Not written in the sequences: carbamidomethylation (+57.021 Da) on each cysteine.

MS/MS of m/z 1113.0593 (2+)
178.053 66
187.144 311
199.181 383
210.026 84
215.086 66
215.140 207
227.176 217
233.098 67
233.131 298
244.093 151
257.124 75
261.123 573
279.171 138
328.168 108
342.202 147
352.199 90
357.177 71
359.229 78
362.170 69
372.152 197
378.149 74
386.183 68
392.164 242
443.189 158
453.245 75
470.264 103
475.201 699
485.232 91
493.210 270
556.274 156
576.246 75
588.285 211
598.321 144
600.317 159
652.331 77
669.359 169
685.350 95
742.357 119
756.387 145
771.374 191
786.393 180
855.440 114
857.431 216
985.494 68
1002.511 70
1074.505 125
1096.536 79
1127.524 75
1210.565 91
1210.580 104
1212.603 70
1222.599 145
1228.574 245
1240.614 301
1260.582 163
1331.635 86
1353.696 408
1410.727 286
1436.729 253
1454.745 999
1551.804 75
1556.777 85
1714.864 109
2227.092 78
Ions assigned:
199.181 → a2
227.176 → b2
279.171 → y2
342.202 → b3
352.199 → internal-THI
357.177 → internal-IDQ
362.170 → internal-TPY
372.152 → internal-DQQ
386.183 → internal-QAW
392.164 → internal-PYM
443.189 → internal-DQQA
453.245 → internal-THIT
470.264 → b4
493.210 → internal-TPYM
598.321 → b5
652.331 → b6-NH3
669.359 → b6
771.374 → y6
855.440 → b7
1002.511 → b8
1222.599 → b10-H2O
1240.614 → b10
1353.696 → b11
1436.729 → b12-H2O
1454.745 → b12
1551.804 → b13
1556.777 → y12
1714.864 → b14
Peptide matches:
  IIDQQAWFTHITPYMTIF (prob. 99%)
Mods: none
Monoisotopic mass: 2224.1027 Da
Precursor error: +0.6 ppm
Share of listed intensity explained: 48%
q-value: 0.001
Organism: Saccharomyces cerevisiae
Observed mass: 2224.104 Da
Peptide ends: one end was not made by the enzyme

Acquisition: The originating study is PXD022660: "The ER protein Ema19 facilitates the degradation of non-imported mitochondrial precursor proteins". Species listed for the study: Chlamydomonas reinhardtii and Saccharomyces cerevisiae. Sample conditions: material: cell lysate; medium: full medium with 2% glucose; extract: GFP-Trap co-immunoprecipitation, on-bead tryptic digest. Digest: trypsin. The spectra were recorded on Q Exactive HF. Fragments with a clear isotope pattern were recalculated as singly charged ions.